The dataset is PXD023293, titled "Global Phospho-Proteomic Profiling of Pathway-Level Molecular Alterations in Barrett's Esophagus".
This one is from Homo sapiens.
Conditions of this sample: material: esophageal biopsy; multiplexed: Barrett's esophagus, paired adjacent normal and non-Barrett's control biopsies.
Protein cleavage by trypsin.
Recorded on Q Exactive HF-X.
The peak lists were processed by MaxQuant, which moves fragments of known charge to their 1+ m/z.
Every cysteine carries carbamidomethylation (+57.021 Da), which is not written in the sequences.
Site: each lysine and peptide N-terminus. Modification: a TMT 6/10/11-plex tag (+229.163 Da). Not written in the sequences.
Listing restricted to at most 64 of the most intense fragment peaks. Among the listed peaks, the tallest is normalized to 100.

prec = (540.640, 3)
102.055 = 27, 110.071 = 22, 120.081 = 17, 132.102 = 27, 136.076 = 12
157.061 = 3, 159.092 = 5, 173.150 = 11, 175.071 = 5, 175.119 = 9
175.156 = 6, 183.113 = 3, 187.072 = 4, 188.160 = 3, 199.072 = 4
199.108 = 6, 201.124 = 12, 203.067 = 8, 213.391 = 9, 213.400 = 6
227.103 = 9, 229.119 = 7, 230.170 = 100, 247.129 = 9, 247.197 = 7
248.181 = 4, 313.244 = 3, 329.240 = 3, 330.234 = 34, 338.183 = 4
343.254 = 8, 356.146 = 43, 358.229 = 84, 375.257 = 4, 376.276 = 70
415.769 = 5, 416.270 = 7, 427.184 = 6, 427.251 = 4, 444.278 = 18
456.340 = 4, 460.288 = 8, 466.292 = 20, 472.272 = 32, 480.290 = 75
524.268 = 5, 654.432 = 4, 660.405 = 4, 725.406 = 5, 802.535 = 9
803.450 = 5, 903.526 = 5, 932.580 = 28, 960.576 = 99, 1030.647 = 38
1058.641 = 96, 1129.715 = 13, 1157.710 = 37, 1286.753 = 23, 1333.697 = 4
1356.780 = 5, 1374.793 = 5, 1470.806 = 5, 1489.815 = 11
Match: KGWEVVESDL
Probability: 99%
Competing matches: none found
PTMs: only the fixed ones
Molecular formula: C68[13C]8H120N14[15N]2O22
Matched intensity: 41%
Bond coverage: 7 of 9
Taxon: Homo sapiens
Specificity: one end was not made by the enzyme
Fragment ions: 132.102 = y1, 247.129 = y2, 415.769 = b3++, 480.290 = b4++, 1058.641 = b5, 1157.710 = b6, 1286.753 = b7, 229.119 = y2-H2O, 1470.806 = b9-H2O, 802.535 = a3, 1030.647 = a5, 1129.715 = a6, 102.055 = immonium E, 159.092 = immonium W, 230.170 = tag ion